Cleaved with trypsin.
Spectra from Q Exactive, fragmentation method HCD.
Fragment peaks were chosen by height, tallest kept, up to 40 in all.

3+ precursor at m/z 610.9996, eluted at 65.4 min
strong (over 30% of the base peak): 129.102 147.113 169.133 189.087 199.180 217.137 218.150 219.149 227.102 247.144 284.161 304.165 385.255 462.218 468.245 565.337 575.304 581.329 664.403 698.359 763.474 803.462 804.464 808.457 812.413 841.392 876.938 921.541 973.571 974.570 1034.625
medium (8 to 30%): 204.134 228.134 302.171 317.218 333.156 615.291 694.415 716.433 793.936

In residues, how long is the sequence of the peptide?
It has 17 residues.

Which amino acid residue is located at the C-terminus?
K = lysine.

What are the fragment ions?
ion	m/z
y1 +K	147.113
y2 +G	204.134
y3 +I	317.218
y5 +TF	565.337
y6 +V	664.403
y7 +V	763.474
b6	615.291
b8 +PE	841.392
y1-H2O	129.102
y9-NH3	973.571
b5-H2O	468.245

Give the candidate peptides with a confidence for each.
LGSEVEPEVQVVTFIGK
Confidence: almost certain
Next best: nothing close
Probable second peptide in the scan: STLLNILTGYK (2+, m/z 611.86): b2 189.087, b3 302.171, y5 581.329, y6 694.415, y7 808.457, y8 921.541, y9 1034.625